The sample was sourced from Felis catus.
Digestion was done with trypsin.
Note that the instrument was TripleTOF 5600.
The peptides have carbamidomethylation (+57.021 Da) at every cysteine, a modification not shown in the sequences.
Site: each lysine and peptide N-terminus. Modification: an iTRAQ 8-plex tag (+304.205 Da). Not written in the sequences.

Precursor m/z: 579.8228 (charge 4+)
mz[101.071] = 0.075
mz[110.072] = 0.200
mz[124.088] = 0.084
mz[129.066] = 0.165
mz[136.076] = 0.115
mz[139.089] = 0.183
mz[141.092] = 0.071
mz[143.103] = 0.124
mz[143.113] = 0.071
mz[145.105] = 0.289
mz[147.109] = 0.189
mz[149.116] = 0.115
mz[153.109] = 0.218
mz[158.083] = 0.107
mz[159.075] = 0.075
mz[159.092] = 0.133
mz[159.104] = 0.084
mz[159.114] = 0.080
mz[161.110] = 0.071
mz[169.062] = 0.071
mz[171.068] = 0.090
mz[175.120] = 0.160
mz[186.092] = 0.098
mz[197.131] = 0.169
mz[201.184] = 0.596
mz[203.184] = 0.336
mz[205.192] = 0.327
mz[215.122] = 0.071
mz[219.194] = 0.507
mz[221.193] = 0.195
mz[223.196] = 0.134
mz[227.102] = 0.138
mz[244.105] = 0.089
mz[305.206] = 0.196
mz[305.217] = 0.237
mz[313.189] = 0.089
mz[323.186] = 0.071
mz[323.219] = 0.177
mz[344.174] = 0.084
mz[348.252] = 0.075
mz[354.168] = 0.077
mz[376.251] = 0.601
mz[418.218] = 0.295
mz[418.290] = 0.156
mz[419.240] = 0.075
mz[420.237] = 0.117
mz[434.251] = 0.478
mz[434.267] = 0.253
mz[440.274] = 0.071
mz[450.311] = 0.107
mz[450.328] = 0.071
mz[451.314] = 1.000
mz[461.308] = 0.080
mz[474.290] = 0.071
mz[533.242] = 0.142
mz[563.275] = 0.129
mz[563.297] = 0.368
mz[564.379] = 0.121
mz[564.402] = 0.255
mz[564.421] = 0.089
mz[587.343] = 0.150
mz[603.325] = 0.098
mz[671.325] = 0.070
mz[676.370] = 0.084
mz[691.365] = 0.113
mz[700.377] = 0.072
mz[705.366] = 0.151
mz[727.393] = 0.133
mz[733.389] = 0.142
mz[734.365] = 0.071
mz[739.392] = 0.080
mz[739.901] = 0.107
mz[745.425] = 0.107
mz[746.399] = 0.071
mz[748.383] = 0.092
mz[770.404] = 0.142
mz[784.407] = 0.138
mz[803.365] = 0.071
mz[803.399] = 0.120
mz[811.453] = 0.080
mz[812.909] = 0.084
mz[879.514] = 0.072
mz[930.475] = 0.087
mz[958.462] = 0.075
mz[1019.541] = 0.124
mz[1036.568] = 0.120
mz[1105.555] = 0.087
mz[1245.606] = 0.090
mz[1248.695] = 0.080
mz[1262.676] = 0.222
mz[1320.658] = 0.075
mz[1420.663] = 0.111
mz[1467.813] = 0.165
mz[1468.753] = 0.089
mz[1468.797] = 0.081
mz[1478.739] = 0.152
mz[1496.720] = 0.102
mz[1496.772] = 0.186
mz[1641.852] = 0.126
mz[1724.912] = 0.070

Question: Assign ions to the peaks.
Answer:
101.071  Q immonium
434.251  b1+
451.314  y1+
563.297  b2+
564.402  y2+
676.370  b3+
705.366  b9++
733.389  b4+
784.407  b11++
812.909  b12++
1019.541  b6-NH3+
1036.568  b6+
1262.676  b8+
1478.739  b10-H2O+
1496.772  b10+

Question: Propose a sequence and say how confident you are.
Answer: EELGFRPEFSAGQLK
Chance of being right: 99%